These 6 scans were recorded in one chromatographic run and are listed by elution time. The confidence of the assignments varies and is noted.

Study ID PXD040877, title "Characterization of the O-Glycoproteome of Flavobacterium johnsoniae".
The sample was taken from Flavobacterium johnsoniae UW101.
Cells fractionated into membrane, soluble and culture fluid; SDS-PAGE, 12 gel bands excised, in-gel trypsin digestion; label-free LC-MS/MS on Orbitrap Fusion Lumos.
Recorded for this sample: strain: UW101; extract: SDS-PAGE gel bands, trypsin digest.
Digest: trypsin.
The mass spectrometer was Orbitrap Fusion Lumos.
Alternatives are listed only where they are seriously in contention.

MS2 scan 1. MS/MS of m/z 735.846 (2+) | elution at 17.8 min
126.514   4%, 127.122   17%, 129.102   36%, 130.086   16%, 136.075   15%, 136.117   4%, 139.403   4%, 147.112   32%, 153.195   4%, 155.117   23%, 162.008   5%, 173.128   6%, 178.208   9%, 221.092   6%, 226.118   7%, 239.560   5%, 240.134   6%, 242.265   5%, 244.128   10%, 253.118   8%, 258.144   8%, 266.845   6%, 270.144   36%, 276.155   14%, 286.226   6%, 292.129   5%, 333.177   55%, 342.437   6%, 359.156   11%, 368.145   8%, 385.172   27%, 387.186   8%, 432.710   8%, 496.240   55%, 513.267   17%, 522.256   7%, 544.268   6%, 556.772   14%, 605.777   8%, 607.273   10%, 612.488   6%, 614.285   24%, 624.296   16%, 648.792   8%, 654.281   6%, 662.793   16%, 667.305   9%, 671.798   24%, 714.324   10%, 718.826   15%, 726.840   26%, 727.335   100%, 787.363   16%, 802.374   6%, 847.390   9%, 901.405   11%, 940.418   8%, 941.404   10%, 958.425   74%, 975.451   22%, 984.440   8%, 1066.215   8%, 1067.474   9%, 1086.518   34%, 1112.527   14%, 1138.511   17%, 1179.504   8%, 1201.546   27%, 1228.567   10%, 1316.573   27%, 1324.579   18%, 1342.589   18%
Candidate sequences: not identified
Precursor neutral mass: 1469.677 Da

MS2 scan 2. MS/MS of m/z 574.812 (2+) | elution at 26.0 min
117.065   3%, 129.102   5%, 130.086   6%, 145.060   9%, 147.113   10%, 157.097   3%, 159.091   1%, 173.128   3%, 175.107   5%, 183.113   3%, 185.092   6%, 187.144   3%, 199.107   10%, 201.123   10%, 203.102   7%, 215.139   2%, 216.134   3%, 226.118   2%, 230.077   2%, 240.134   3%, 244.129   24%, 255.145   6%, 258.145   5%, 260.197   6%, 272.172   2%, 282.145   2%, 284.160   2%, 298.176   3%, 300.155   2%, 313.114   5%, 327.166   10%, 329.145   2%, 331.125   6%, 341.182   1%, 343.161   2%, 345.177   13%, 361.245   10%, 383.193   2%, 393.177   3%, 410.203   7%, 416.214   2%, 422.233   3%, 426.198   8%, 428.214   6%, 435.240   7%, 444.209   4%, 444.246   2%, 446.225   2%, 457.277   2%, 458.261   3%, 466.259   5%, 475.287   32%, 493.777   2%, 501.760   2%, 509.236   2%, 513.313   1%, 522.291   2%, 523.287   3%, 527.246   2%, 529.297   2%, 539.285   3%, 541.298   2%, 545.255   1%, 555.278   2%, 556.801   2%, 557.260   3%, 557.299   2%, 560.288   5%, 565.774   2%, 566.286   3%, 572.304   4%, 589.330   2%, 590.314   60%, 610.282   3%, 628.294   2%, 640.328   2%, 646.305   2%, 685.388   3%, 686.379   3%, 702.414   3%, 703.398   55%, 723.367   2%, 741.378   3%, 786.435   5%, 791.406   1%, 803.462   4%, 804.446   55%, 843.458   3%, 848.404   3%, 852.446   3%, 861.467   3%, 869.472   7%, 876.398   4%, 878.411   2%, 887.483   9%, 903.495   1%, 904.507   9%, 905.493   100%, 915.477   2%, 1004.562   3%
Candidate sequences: {"SGVTTLN(+0.98)NTIK": "99%"}
Chemical formula: C48H85N13O19 | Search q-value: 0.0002 | Precursor neutral mass: 1147.609 Da | Residues the ladder does not order: S1-G2
Assignments:
147.113 y1
260.197 y2
361.245 y3
475.287 y4
590.314 y5
703.398 y6
804.446 y7
905.493 y8
1004.562 y9
145.060 b2
244.129 b3
345.177 b4
446.225 b5
129.102 y1-H2O
130.086 y1-NH3
457.277 y4-H2O
458.261 y4-NH3
572.304 y5-H2O
685.388 y6-H2O
786.435 y7-H2O
887.483 y8-H2O
444.246 y8-H2O^2
493.777 y9-H2O^2
522.291 y10-H2O^2
226.118 b3-H2O
327.166 b4-H2O
428.214 b5-H2O
541.298 b6-H2O
117.065 a2
216.134 a3
157.097 internal GV
173.128 internal VT-CO
175.107 internal TT-CO
183.113 internal VT-H2O
185.092 internal TT-H2O
187.144 internal TL-CO
201.123 internal VT
203.102 internal TT
215.139 internal TL
230.077 internal N(+0.98)N
240.134 internal GVT-H2O
258.145 internal GVT
313.114 internal N(+0.98)NT-H2O
331.125 internal N(+0.98)NT
343.161 internal LN(+0.98)N
444.209 internal TLN(+0.98)N

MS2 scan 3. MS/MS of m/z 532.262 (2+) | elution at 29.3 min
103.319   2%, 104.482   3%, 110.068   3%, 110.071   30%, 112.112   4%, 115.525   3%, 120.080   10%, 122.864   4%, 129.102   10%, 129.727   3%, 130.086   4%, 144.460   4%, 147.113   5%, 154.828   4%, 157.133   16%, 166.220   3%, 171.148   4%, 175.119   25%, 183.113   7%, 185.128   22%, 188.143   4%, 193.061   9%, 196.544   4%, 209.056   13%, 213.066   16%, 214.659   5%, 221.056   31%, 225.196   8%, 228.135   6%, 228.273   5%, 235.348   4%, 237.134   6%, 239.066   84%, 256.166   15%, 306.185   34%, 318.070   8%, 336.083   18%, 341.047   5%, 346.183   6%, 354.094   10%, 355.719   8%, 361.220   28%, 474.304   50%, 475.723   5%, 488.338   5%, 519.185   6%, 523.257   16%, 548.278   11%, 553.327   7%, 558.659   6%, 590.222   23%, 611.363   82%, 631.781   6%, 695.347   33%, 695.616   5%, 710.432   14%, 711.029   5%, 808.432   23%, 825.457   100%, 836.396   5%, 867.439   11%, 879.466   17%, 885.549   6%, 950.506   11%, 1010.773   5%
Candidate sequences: {"ESDVHISVR, carrying a sodium ion in place of a proton (+21.982 Da) at an undetermined site": "90%"}
Precursor neutral mass: 1062.509 Da
Assignments:
175.119 y1
361.220 y3
474.304 y4
611.363 y5
306.185 y5^2
710.432 y6
355.719 y6^2
825.457 y7
239.066 b2
354.094 b3
590.222 b5
808.432 y7-NH3
221.056 b2-H2O
336.083 b3-H2O
523.257 prec-H2O^2
237.134 internal VH
110.071 imm. H

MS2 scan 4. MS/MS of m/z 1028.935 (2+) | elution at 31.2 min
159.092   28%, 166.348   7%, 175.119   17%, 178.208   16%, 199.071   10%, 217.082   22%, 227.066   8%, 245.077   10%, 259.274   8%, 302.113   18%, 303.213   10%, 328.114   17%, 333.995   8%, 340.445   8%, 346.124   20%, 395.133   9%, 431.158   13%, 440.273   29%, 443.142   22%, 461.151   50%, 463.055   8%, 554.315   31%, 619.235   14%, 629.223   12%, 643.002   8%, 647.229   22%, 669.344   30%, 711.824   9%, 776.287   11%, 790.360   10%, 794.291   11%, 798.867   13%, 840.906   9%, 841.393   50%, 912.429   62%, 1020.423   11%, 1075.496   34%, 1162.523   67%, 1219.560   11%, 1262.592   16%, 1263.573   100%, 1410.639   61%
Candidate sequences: {"DTEDWFTSYAGDN(+0.98)NHKR": "95%", "DTEDWFTSYAGDNN(+0.98)HKR": "5%"}
Chemical formula: C88H121N25O33 | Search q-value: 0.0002 | Precursor neutral mass: 2055.855 Da | Residues the ladder does not order: D1-T2, G11-D12
Assignments (first sequence):
175.119 y1
303.213 y2
440.273 y3
554.315 y4
669.344 y5
841.393 y7
912.429 y8
1075.496 y9
1162.523 y10
1263.573 y11
1410.639 y12
798.867 y13^2
217.082 b2
346.124 b3
461.151 b4
647.229 b5
199.071 b2-H2O
328.114 b3-H2O
443.142 b4-H2O
629.223 b5-H2O
776.287 b6-H2O
619.235 a5
1020.423 prec-NH3^2
227.066 internal ED-H2O
245.077 internal ED
302.113 internal DW
431.158 internal EDW
159.092 imm. W

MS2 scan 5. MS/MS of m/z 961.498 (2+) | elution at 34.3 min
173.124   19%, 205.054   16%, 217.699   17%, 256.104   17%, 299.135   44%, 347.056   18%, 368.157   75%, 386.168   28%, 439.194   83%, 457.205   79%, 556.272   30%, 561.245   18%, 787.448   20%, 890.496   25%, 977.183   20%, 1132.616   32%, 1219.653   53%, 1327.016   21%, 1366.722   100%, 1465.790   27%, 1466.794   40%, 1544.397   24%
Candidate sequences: {"(+26.02)-TGNSAVFSLESNAETLKK": "40%"}
Precursor neutral mass: 1920.981 Da
Assignments:
890.496 y8
1132.616 y10
1219.653 y11
1366.722 y12
1465.790 y13
299.135 b3
386.168 b4
457.205 b5
556.272 b6
368.157 b4-H2O
439.194 b5-H2O
1466.794 y13 isotope

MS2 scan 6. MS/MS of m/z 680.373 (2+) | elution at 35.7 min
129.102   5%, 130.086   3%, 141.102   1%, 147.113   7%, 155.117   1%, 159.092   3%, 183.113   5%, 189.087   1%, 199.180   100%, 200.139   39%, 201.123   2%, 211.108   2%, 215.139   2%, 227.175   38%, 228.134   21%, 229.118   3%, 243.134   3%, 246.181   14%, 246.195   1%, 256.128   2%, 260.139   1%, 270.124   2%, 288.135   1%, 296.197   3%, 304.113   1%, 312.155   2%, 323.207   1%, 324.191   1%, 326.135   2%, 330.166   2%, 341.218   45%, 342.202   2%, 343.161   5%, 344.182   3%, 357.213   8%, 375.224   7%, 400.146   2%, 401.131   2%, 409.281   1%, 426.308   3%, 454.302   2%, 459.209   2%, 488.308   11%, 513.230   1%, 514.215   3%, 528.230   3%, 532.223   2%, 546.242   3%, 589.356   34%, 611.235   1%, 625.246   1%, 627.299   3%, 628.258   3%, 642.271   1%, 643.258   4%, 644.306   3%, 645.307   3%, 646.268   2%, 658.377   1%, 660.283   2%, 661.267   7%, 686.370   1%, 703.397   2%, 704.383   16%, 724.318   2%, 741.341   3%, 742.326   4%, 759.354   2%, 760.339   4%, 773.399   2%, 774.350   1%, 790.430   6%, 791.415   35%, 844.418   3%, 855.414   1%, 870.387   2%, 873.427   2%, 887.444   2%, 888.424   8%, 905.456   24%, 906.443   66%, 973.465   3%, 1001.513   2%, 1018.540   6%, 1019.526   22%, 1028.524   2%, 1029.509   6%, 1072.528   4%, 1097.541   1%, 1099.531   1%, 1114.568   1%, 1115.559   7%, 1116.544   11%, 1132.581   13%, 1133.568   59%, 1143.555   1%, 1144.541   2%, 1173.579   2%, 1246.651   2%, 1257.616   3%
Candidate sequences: {"LINIDSN(+0.98)TLEVK": "98%"}
Chemical formula: C59H102N14O22 | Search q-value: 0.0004 | Precursor neutral mass: 1358.731 Da | Residues the ladder does not order: none
Assignments:
147.113 y1
246.181 y2
375.224 y3
488.308 y4
589.356 y5
704.383 y6
791.415 y7
906.443 y8
1019.526 y9
1133.568 y10
1246.651 y11
227.175 b2
341.218 b3
454.302 b4
1114.568 b10
129.102 y1-H2O
130.086 y1-NH3
357.213 y3-H2O
686.370 y6-H2O
344.182 y6-NH3^2
773.399 y7-H2O
888.424 y8-H2O
1001.513 y9-H2O
1115.559 y10-H2O
1116.544 y10-NH3
323.207 b3-H2O
324.191 b3-NH3
855.414 b8-NH3
1097.541 b10-NH3
199.180 a2
426.308 a4
200.139 internal IN-CO
201.123 internal ID-CO
215.139 internal TL
228.134 internal IN
229.118 internal ID
243.134 internal LE
304.113 internal SN(+0.98)T
312.155 internal N(+0.98)TL-H2O
330.166 internal N(+0.98)TL
342.202 internal LEV
343.161 internal NID
459.209 internal N(+0.98)TLE